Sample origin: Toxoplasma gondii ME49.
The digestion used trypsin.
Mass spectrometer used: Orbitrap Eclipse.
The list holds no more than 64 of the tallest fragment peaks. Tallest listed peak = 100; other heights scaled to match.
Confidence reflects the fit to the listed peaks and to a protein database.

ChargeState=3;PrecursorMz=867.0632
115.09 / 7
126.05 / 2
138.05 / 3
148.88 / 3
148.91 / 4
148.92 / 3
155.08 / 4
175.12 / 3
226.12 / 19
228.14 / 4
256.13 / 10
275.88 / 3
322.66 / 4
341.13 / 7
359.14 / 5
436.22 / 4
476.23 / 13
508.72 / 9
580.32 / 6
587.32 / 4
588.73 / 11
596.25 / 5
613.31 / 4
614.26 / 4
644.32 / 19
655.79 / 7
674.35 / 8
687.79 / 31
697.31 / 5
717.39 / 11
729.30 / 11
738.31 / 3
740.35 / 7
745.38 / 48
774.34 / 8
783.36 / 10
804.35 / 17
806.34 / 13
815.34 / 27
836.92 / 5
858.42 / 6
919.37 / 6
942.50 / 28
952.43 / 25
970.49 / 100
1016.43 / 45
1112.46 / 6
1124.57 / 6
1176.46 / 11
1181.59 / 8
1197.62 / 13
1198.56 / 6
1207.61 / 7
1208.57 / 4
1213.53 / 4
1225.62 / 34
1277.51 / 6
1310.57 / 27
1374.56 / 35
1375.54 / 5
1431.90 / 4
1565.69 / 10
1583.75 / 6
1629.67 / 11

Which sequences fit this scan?
TRTEVSAPQPGTPTC[Carbamidomethyl]PDC[Carbamidomethyl]PAPM[Oxidation]GR
Match confidence: 99%

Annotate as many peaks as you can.
b9 at 970.49, b7 at 745.38, y9 at 1016.43, y12 at 1374.56, b12 at 1225.62, y12²⁺ at 687.79, a9 at 942.50, y12-CH4SO at 1310.57, y15²⁺ at 815.34, y9-CH4SO at 952.43, y6 at 644.32, internal-PQ at 226.12, y7 at 804.35, y4 at 476.23, y15-H2O²⁺ at 806.34, a12 at 1197.62, y10²⁺ at 588.73, y15 at 1629.67, y13-H2O²⁺ at 729.30, y10 at 1176.46, a7 at 717.39, internal-SAP at 256.13, y15-CH4SO at 1565.69, y9²⁺ at 508.72, b6 at 674.35, internal-PTC[Carbamidomethyl]-H2O at 341.13, y7-CH4SO at 740.35, b12-H2O at 1207.61, y12-CH4SO²⁺ at 655.79, y6-CH4SO at 580.32, b15 at 1583.75, y8 at 919.37, y10-CH4SO at 1112.46, y11 at 1277.51, b11 at 1124.57, internal-PTC[Carbamidomethyl] at 359.14, b5 at 587.32, internal-PG at 155.08, internal-PGTPTC[Carbamidomethyl] at 614.26, b12²⁺ at 613.31, y6²⁺ at 322.66, y13²⁺ at 738.31, y1 at 175.12

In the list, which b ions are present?
b5, b6, b7, b9, b11, b12 and b15.

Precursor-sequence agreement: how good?
Referenced to the computed m/z of 867.0614, the error is +2.0 ppm.

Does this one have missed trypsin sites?
The count is 1, after R2.